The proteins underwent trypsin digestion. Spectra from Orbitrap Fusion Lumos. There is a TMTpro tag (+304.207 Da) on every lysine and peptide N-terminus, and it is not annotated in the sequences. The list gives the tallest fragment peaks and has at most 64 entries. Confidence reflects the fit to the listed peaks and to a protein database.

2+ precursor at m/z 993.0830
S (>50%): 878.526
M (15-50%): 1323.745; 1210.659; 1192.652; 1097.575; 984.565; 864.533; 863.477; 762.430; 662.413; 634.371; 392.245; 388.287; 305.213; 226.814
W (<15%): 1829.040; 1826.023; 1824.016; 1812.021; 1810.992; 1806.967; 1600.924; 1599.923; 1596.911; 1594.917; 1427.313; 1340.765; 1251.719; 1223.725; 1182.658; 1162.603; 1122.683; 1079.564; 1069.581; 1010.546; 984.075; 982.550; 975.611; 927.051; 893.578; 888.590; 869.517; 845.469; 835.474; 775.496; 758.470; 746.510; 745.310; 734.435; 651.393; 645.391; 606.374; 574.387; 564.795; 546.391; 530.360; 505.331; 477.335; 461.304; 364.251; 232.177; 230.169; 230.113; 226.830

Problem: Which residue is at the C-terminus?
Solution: N = asparagine.

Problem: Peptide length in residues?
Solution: 12 residues in total.

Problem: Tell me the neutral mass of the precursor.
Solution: 1984.151 Da, obtained as 2 × (m/z − 1.00728).

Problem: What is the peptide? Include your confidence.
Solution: {"SIEQTFSIIKPN": "99%"}

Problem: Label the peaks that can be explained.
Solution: 878.526 b10^2+ | 1097.575 b7 | 984.565 precursor-NH3^2+ | 1323.745 b9 | 662.413 y3 | 1192.652 b8-H2O | 762.430 b4 | 634.371 b3 | 1210.659 b8 | 392.245 b1 | 305.213 whole tag | 863.477 b5 | 1010.546 b6 | 1079.564 b7-H2O | 505.331 b2 | 775.496 y4 | 746.510 int SIIK | 530.360 int KP | 1122.683 y7 | 975.611 y6 | 546.391 int IK | 230.113 y2 | 845.469 b5-H2O | 477.335 a2 | 734.435 a4 | 1182.658 a8 | 758.470 y4-NH3 | 1223.725 y8 | 606.374 a3 | 645.391 y3-NH3 | 1069.581 a7 | 869.517 b10-H2O^2+ | 364.251 a1 | 982.550 a6 | 927.051 b11^2+ | 984.075 precursor-H2O^2+

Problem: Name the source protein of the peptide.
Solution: Nucleoside diphosphate kinase (ndk, Q6MGU4), residues 2 to 13.